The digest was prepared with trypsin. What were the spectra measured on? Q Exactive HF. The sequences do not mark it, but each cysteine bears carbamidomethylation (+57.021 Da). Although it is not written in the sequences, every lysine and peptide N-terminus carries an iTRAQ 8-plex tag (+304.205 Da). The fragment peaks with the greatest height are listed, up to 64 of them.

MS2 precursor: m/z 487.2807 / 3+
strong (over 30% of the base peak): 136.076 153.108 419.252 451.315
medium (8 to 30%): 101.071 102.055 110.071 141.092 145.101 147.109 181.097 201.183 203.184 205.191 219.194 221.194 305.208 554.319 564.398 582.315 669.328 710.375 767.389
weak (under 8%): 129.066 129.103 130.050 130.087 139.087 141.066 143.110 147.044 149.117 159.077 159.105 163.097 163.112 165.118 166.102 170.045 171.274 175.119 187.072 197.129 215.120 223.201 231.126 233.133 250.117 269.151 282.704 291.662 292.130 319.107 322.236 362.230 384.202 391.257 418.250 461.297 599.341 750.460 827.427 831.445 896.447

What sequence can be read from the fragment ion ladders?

Neutral mass 1458.820 Da (precursor m/z 487.2807, 3+).

With water plus a proton (19.018) as the starting point, the y ladder from the C-terminus reads:
y1 451.315: +432.297 = K(+304.21)
y2 564.398: +113.083 = L/I
y ion 750.460: +186.062 = maybe W, or A + D, or E + G; order not shown
From the last y ion to the whole peptide (MH+): 709.37 = an open gap

b ladder from the N-terminus, baseline proton = 1.007:
b1 419.252: +418.245 = N with the terminal +304.21
b2 582.315: +163.063 = Y
b3 710.375: +128.060 = Q
b4 767.389: +57.014 = G
Gap between the last b ion and the whole peptide (MH+, less water): 674.43 = an open gap

b 767.389 plus y 564.398 differs from the neutral mass plus two protons by 129.05 = E

Calculated mass 1458.829 Da; matched peptide NYQGELK. The masses do not tell L from I, so that choice is not read from the ladders.

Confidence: 99%
Assigned peaks: y1 (451.315) | y2 (564.398) | y2++ (282.704) | y4 (750.460) | b1 (419.252) | b2 (582.315) | b3 (710.375) | b4 (767.389) | a1 (391.257) | a2 (554.319) | internal-GE-CO (159.077) | internal-GE (187.072) | immonium Q (101.071) | immonium E (102.055) | immonium Y (136.076) | cleaved tag (305.208)